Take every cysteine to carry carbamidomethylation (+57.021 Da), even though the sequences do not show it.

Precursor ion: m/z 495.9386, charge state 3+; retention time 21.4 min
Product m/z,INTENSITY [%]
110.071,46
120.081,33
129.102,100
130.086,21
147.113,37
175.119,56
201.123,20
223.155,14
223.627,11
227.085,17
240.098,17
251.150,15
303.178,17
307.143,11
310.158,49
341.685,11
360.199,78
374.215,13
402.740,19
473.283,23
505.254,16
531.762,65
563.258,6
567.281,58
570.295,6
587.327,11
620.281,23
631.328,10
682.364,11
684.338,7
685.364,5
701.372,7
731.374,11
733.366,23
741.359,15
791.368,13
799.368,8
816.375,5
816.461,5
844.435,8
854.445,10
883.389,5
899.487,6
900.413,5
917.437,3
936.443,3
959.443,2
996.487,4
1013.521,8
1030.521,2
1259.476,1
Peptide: VKEVLTDNNLGQR
Posterior probability: 98%
Chemical formula: C62H108N20O22
Precursor mass error: -0.5 ppm
Intensity explained: 25%
Measured neutral mass: 1484.794 Da
Matched peaks:
y_1: 175.119
y_2: 303.178
y_3: 360.199
y_4: 473.283
y_5: 587.327
y_6: 701.372
y_8: 917.437
y_9: 1030.521
b_8: 899.487
b_9: 1013.521
y_5-NH3: 570.295
y_6-NH3: 684.338
y_7-NH3: 799.368
y_8-NH3: 900.413
y_12-NH3(2+): 685.364
b_9-NH3: 996.487

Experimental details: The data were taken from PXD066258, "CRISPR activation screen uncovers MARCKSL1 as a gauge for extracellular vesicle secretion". The sample originates from Homo sapiens. Digestion enzyme: trypsin. Fragmentation | HCD.